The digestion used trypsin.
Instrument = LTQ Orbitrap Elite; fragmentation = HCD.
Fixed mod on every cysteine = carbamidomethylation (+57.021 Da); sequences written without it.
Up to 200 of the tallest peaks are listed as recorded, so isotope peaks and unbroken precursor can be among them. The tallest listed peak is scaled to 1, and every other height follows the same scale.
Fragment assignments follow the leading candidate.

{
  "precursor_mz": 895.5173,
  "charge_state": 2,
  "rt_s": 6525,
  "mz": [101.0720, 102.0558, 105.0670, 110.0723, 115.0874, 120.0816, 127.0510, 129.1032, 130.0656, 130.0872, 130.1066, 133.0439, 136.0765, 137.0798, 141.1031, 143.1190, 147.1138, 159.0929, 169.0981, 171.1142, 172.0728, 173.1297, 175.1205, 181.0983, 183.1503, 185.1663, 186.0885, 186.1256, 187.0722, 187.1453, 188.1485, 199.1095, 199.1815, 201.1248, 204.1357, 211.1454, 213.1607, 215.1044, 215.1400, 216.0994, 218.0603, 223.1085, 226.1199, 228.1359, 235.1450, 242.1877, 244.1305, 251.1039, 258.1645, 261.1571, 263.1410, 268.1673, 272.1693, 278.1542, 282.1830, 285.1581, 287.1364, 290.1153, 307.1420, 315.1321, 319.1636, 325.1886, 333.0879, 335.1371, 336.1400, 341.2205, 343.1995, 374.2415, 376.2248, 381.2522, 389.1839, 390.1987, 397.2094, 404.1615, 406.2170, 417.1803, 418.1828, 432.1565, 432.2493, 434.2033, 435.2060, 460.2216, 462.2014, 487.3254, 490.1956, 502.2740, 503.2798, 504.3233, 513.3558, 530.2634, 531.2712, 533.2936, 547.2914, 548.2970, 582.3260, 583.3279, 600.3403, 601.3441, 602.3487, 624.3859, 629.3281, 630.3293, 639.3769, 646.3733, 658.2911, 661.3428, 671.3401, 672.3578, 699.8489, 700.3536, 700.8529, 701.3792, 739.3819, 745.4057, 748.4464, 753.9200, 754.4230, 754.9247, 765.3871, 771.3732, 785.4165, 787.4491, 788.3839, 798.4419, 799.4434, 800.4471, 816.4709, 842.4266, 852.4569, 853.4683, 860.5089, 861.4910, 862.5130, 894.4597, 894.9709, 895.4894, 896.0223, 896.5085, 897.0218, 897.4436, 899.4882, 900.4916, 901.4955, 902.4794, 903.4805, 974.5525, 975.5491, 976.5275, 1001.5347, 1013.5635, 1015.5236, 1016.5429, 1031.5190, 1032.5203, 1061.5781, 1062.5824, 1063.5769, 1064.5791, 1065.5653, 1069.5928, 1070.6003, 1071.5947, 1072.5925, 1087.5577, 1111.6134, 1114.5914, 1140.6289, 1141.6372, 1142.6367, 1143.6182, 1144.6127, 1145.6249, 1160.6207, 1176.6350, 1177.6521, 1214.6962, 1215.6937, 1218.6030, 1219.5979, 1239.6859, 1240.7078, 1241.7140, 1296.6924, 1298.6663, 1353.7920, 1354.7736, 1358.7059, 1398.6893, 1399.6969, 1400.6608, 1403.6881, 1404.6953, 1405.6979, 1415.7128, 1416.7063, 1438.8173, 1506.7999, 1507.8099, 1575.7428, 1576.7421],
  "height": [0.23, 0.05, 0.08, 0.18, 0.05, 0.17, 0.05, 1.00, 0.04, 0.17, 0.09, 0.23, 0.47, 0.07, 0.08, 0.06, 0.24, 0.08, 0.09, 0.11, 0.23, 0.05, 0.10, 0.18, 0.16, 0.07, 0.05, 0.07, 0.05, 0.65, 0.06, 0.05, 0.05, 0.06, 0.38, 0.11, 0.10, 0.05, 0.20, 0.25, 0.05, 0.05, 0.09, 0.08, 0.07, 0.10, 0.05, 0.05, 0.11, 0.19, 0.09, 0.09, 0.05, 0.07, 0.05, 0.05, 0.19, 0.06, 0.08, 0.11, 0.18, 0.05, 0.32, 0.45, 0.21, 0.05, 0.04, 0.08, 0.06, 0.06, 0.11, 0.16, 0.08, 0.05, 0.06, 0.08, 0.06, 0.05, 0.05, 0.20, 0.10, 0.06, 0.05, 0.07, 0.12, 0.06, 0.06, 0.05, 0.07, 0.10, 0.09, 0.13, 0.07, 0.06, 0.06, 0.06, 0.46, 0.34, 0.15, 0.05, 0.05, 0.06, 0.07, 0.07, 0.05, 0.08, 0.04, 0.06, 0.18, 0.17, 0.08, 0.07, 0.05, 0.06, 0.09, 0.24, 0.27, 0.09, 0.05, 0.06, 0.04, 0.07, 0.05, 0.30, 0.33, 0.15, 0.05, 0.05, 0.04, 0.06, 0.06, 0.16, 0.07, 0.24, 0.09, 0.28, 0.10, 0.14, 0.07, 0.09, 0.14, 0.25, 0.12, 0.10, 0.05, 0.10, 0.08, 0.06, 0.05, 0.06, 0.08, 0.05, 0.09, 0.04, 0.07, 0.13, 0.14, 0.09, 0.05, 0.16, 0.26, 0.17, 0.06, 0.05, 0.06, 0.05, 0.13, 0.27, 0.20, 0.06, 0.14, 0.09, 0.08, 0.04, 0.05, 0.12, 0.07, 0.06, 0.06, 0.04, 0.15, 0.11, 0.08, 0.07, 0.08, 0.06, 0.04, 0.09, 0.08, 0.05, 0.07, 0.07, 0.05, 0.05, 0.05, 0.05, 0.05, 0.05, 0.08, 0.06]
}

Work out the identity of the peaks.
129.1032 (y1-H2O), 204.1357 (y2), 799.4434 (b8-NH3), 754.4230 (y15²⁺ M+1), 147.1138 (y1), 753.9200 (y15²⁺), 101.0720 (Q immonium), 319.1636 (y3), 110.0723 (H immonium), 130.0872 (y1-NH3), 1240.7078 (b13-NH3), 800.4471 (b8-NH3 M+1), 533.2936 (y5), 171.1142 (b2), 1241.7140 (b13-NH3 M+1), 974.5525 (y10), 754.9247 (y15²⁺ M+2), 130.1066 (y1-H2O M+1), 661.3428 (y7), 1296.6924 (y13), 975.5491 (y10 M+1), 186.1256 (y2-H2O), 143.1190 (a2), 1111.6134 (y11), 381.2522 (b4), 745.4057 (y15-NH3²⁺), 816.4709 (b8), 432.2493 (y4), 1239.6859 (y12)

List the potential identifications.
LGLPIGQHISIGATIDGK
Confidence: 99%

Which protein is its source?
NADH-cytochrome b5 reductase 1 (CBR1, Q59P03), residues 82 to 99.

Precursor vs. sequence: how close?
Expected m/z 895.5122; deviation +5.7 ppm.

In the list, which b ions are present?
b2, b4 and b8.

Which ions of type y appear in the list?
y1, y2, y3, y4, y5, y7, y10, y11, y12, y13 and y15.